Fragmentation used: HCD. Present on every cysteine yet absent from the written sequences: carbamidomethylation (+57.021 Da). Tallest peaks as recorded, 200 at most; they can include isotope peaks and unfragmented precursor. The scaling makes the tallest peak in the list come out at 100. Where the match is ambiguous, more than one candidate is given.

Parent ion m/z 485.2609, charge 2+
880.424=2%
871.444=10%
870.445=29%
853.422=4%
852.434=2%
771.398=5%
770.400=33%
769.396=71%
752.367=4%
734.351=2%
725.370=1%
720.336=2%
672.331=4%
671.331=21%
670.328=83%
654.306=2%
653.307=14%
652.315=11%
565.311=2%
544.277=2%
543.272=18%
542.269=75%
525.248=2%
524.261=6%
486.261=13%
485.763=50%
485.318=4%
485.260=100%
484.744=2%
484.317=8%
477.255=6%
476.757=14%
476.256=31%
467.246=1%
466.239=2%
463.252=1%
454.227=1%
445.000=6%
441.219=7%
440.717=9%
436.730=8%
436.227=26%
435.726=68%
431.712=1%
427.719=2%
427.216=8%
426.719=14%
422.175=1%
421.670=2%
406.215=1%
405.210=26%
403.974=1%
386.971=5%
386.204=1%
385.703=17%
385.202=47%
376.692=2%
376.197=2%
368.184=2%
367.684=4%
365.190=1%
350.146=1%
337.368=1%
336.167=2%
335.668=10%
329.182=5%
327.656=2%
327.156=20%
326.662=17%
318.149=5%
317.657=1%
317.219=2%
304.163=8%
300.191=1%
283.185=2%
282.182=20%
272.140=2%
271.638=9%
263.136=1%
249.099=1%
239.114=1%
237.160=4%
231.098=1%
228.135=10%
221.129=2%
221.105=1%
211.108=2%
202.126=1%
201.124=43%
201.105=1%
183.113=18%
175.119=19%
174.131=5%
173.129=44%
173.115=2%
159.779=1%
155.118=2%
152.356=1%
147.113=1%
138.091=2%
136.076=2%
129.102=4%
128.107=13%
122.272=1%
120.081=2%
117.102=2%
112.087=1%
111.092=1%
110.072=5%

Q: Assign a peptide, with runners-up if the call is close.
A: VTVQHTER (0.99)

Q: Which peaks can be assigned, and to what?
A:
110.072	H immonium
112.087	R-NH3 immonium
173.129	a2
174.131	a2 M+1
175.119	y1
183.113	b2-H2O
201.124	b2
202.126	b2 M+1
221.105	internal HT-H2O
228.135	internal VQ
231.098	internal TE
239.114	internal HT
271.638	y4++
272.140	y4++ M+1
282.182	b3-H2O
283.185	b3-H2O M+1
300.191	b3
304.163	y2
326.662	y5-H2O++
327.156	y5-NH3++
327.656	y5-NH3++ M+1
329.182	internal TVQ
335.668	y5++
336.167	y5++ M+1
376.197	y6-H2O++
376.692	y6-NH3++
385.202	y6++
385.703	y6++ M+1
386.204	y6++ M+2
405.210	y3
406.215	y3 M+1
426.719	y7-H2O++
427.216	y7-H2O++ M+1
427.719	y7-H2O++ M+2
435.726	y7++
436.227	y7++ M+1
436.730	y7++ M+2
466.239	internal TVQH
476.256	prec-H2O++
476.757	prec-H2O++ M+1
477.255	prec-H2O++ M+2
485.260	prec++
485.763	prec++ M+1
486.261	prec++ M+2
524.261	y4-H2O
525.248	y4-NH3
542.269	y4
543.272	y4 M+1
544.277	y4 M+2
565.311	b5
652.315	y5-H2O
653.307	y5-NH3
654.306	y5-NH3 M+1
670.328	y5
671.331	y5 M+1
672.331	y5 M+2
752.367	y6-NH3
769.396	y6
770.400	y6 M+1
771.398	y6 M+2
852.434	y7-H2O
853.422	y7-NH3
870.445	y7
871.444	y7 M+1

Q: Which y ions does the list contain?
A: y1, y2, y3, y4, y5, y6 and y7.

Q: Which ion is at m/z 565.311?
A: Identity of m/z 565.311: b5 - the first 5 residues (VTVQH), charge 1+.

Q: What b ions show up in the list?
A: b2, b3 and b5.

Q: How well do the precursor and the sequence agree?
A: The computed m/z is 485.2592; the error is therefore +3.4 ppm.